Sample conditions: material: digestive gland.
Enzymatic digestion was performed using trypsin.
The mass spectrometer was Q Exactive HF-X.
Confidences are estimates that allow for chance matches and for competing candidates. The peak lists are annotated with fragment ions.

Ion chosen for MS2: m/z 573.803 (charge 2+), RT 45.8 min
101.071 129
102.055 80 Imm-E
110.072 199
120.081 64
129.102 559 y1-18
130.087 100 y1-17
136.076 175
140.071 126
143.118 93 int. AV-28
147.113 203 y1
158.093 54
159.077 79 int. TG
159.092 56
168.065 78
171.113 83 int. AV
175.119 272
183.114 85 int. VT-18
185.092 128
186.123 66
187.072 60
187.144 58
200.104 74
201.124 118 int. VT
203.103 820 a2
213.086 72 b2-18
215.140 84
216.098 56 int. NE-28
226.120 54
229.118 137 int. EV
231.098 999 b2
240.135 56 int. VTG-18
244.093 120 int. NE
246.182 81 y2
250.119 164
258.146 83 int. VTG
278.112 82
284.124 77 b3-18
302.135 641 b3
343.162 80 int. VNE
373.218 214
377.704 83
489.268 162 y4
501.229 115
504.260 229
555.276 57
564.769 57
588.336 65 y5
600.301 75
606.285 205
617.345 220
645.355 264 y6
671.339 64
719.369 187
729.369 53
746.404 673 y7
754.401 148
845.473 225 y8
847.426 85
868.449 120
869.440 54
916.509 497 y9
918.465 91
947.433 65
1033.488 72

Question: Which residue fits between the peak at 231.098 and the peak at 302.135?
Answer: For a gap of 71.037, the match is alanine (A), with residue mass 71.037.

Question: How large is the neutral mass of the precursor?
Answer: The expression (m/z − 1.00728) × 2 evaluates to 1145.591 Da.

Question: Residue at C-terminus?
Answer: Lysine, symbol K.

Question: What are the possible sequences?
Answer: TEAVTGVNEVK 0.99